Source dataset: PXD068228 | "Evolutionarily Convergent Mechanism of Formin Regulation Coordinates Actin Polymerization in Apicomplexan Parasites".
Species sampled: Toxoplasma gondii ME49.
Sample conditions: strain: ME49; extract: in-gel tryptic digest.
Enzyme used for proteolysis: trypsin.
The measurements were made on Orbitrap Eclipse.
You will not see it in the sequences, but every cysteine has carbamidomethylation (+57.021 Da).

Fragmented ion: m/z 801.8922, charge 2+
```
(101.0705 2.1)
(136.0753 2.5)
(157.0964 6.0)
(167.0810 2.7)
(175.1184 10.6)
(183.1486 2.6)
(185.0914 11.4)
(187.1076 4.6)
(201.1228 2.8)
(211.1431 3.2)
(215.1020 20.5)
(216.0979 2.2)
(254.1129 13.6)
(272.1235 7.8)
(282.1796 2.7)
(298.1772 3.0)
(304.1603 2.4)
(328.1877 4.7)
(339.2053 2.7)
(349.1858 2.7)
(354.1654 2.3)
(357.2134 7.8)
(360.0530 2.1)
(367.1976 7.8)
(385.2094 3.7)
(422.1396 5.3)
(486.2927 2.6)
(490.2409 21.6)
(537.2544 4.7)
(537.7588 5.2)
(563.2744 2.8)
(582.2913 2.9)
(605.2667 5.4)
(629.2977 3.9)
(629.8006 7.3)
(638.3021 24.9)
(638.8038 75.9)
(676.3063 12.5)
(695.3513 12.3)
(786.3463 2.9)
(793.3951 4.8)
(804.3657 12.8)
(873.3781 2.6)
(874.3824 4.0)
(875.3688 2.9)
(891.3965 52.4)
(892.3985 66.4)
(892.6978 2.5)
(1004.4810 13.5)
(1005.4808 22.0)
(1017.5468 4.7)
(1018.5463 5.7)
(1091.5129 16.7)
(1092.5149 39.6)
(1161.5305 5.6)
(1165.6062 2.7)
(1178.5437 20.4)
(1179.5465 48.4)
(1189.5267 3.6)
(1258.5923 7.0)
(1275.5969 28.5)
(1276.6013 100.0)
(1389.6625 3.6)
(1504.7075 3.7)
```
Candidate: VDLPSSISQADWER, probability 99%
Modifications: none | Formula: C69H107N19O25 | Precursor error: +0.8 ppm | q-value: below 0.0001 | Organism: Toxoplasma gondii | Order not fixed by the main ion series: V1-D2
Matched peaks: 891.3965 y7, 1275.5969 y11, 638.3021 y11^2+, 490.2409 y3, 215.1020 b2, 1178.5437 y10, 1091.5129 y9, 254.1129 int PSS-H2O, 1004.4810 y8, 804.3657 y6, 676.3063 y5, 175.1184 y1, 272.1235 int PSS, 605.2667 y4, 537.7588 y9-H2O^2+ 13C, 328.1877 b3, 537.2544 y9-H2O^2+, 187.1076 a2, 629.2977 y11-H2O^2+, 385.2094 int LPSS, 298.1772 int LPS, 786.3463 y6-H2O, 873.3781 y7-H2O, 304.1603 y2, 101.0705 imm Q